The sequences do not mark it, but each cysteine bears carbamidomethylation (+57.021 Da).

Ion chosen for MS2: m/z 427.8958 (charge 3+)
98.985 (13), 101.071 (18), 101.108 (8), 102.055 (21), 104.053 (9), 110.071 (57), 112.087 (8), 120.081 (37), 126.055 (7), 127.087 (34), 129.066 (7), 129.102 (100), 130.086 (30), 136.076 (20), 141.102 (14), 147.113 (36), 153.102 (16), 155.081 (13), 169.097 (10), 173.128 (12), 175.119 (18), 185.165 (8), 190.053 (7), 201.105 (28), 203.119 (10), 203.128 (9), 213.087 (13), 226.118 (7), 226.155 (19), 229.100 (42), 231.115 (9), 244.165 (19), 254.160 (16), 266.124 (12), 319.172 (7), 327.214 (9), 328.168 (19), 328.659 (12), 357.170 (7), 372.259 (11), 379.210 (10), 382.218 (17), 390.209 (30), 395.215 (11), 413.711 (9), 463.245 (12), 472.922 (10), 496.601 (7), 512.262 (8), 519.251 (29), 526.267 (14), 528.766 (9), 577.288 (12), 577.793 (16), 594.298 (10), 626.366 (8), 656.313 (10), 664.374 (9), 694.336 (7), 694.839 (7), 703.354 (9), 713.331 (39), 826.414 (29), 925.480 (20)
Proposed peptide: KPMVLGHEASGR
P(correct): 0.99
Modifications: none
Precursor error: -0.3 ppm
Share of listed intensity explained: 39%
Bond coverage: 10 of 11
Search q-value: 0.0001
Protein match: Sorbitol dehydrogenase (SORD, A0A671VAM2)
Protein positions: 60-71
Fragment assignments: 101.108 a1; 102.055 E immonium; 104.053 M immonium; 110.071 H immonium; 112.087 R-NH3 immonium; 175.119 y1; 226.155 b2; 319.172 y3; 328.168 internal-PMV; 328.659 y6^2; 357.170 y7^2; 382.218 b7^2; 390.209 y4; 413.711 y8^2; 463.245 y9^2; 519.251 y5; 528.766 y10^2; 577.288 y11^2; 577.793 y11^2 iso1; 626.366 b6; 656.313 y6; 713.331 y7; 826.414 y8; 925.480 y9

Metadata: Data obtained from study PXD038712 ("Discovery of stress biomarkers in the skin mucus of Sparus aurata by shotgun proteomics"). The sample is from Sparus aurata. Recorded for this sample: material: skin mucus; treatment: hypoxia. The digestion used trypsin. MS instrument: Q Exactive.